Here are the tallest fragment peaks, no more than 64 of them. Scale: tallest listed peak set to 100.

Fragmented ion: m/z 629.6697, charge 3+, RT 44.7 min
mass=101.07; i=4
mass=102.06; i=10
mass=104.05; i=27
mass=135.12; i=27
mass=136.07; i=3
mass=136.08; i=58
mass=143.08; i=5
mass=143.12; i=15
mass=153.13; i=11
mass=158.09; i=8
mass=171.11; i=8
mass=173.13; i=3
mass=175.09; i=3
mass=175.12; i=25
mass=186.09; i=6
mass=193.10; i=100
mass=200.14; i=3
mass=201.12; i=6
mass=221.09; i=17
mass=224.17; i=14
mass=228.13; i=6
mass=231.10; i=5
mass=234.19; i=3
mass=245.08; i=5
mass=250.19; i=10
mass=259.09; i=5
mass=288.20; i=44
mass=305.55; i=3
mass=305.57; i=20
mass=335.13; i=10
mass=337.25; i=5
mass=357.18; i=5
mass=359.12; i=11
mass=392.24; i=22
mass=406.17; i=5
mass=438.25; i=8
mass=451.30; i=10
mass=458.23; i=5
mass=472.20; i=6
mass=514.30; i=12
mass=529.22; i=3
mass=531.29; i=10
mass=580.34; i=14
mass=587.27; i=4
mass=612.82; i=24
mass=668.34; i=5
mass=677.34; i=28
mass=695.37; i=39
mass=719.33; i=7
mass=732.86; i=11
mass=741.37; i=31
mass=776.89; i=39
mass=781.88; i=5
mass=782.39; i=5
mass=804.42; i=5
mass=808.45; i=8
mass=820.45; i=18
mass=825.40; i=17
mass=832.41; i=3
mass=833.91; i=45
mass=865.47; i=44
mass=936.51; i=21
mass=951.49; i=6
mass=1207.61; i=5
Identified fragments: [(102.06, "imm(E)"), (104.05, "imm(M)"), (135.12, "y1-H2O"), (153.13, "y1"), (224.17, "y2"), (234.19, "b2"), (337.25, "y3"), (357.18, "internal ENI"), (359.12, "internal DEN"), (451.30, "y4"), (458.23, "internal NLTE"), (472.20, "internal LDEN"), (580.34, "y5"), (695.37, "y6"), (808.45, "y7"), (820.45, "b7"), (832.41, "b15^2"), (865.47, "y8"), (936.51, "y9"), (951.49, "b8")]
Peptide: VK(+6.02)NLTEEMAGLDENIAK(+6.02) (prob. 99%)
PTMs: a heavy SILAC label on K2 and a heavy SILAC label on K17
Calculated mass: 1885.9858 Da
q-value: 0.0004

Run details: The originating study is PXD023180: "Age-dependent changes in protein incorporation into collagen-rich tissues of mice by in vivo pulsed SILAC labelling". Species of origin: Mus musculus. Proteins were digested with trypsin. The fragments were produced by HCD.